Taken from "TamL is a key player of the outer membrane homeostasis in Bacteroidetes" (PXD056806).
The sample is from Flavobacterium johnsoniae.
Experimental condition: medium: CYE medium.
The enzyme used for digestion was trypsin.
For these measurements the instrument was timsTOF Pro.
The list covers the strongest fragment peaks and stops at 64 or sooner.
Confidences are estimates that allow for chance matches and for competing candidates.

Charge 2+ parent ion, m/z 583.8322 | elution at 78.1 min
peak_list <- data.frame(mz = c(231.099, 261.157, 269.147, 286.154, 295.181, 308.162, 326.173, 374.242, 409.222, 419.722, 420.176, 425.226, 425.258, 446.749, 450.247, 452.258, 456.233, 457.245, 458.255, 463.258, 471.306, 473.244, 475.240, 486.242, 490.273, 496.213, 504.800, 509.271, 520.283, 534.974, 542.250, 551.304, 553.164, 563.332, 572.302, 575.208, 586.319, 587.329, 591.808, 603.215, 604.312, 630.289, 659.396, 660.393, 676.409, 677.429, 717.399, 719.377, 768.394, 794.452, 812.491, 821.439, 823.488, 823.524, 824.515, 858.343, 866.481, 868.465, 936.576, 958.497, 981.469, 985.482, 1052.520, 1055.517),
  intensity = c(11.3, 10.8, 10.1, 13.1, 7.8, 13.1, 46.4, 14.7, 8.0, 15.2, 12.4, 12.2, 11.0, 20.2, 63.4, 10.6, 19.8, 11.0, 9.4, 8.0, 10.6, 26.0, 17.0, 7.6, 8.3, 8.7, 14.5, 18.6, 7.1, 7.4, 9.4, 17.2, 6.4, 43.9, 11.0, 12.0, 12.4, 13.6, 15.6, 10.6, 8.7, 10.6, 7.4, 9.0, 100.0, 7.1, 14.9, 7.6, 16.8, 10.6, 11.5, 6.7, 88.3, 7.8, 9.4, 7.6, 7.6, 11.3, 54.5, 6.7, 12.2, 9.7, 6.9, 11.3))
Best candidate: ETIFILFQR, 0.99
Modified residues: none; Mass error: +0.3 ppm; Intensity explained: 35%; Bond coverage: 4 of 8; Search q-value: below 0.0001
Fragment assignments: 231.099 [b2] | 286.154 [y2-NH3] | 326.173 [b3-H2O] | 450.247 [y3] | 473.244 [b4-H2O] | 563.332 [y4] | 586.319 [b5-H2O] | 659.396 [y5-NH3] | 823.488 [y6] | 936.576 [y7]